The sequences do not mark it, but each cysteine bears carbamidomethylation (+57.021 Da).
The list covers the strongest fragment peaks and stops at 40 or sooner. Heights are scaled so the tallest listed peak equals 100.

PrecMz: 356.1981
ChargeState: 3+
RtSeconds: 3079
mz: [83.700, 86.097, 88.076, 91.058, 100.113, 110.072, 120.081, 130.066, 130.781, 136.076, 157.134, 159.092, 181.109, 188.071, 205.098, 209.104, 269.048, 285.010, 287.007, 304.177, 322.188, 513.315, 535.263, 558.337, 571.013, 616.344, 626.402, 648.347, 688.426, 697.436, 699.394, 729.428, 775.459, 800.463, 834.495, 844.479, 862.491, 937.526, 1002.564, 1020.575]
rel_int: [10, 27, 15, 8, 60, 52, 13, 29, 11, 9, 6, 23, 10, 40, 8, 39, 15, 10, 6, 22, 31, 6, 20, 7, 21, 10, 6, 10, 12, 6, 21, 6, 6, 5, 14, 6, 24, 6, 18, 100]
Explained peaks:
86.097,L/I immonium
110.072,H immonium
159.092,W immonium
181.109,a2
205.098,y1
209.104,b2
304.177,b3-H2O
322.188,b3
535.263,y4
648.347,y5
688.426,b6
775.459,b7
834.495,a8
844.479,b8-H2O
862.491,b8
Matches:
* HAIPLRSSW, probability 0.99
Modifications: none; Chemical formula: C49H75N15O12; Matched intensity: 41%; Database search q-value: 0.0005; Observed mass: 1065.572 Da; Residues the ladder does not order: H1-A2

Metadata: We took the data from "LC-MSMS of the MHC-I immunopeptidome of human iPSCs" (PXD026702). Sample origin: Homo sapiens. The study profiles MHC class I-presented peptides of human induced pluripotent stem cells to find pluripotency-associated peptides that could serve as shared tumor-specific antigens. Three iPSC lines were analysed either untreated or after interferon gamma treatment to raise MHC-I levels, each in two technical injections. The workflow contained no protease digestion step. For these measurements the instrument was Q Exactive HF.